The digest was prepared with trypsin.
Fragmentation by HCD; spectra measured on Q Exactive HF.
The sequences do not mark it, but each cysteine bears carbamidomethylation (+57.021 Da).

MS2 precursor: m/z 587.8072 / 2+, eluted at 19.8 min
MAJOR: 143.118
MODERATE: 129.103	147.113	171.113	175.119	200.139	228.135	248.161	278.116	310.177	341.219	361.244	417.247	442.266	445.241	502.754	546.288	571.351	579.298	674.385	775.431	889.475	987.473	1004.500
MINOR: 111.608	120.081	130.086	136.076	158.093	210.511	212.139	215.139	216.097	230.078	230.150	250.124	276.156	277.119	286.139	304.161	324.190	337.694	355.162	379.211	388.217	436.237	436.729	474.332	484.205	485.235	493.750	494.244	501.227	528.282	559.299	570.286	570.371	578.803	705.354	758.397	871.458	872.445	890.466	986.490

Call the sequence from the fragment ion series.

A precursor at m/z 587.8072 with charge 2+ means a neutral mass of 1173.600 Da.

y series | from C-terminus | start H2O + H+ (19.018):
y1 175.119: +156.101 = R
y2 304.161: +129.042 = E
y3 417.247: +113.086 = L/I
y4 546.288: +129.041 = E
y5 674.385: +128.097 = K
y6 775.431: +101.046 = T
y7 889.475: +114.044 = N
y8 1004.500: +115.025 = D
From the last y ion up to MH+: 170.11 = a gap that may be A + V, or G + L/I (this step gives no order)

Start at 1.007 (a proton) and follow the b series from the N-terminus:
b2 171.113: +170.106 = a gap that may be A + V, or G + L/I (this step gives no order)
b3 286.139: +115.026 = D
b5 501.227: +215.088 = a gap that may be N + T, or Q + S (this step gives no order)
b ion 871.458: +370.231 = an open gap
End of the b ladder to MH+ - H2O: 285.14 = a gap that may be E + R, or V + W (this step gives no order)

These steps get as far as [170.106 Da]DNTKELER, leaving the gaps open. I and L are not distinguished.

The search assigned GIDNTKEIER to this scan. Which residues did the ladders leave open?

170.106 Da is GI, whose residues add up to 170.106.
The whole peptide comes to 1173.599 Da, against 1173.600 measured.

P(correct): 0.99
Peak assignments:
175.12,y(1)
304.16,y(2)
417.25,y(3)
546.29,y(4)
674.39,y(5)
337.69,y(5)++
775.43,y(6)
388.22,y(6)++
889.48,y(7)
445.24,y(7)++
1004.50,y(8)
502.75,y(8)++
559.30,y(9)++
171.11,b(2)
286.14,b(3)
501.23,b(5)
871.46,b(8)
158.09,y(1)-NH3
528.28,y(4)-H2O
758.40,y(6)-NH3
379.21,y(6)-H2O++
872.45,y(7)-NH3
436.73,y(7)-NH3++
986.49,y(8)-H2O
987.47,y(8)-NH3
493.75,y(8)-H2O++
494.24,y(8)-NH3++
484.21,b(5)-NH3
143.12,a(2)
578.80,precursor-H2O++
579.30,precursor-NH3++
212.14,int(TK-H2O)
216.10,int(NT)
230.08,int(DN)
230.15,int(TK)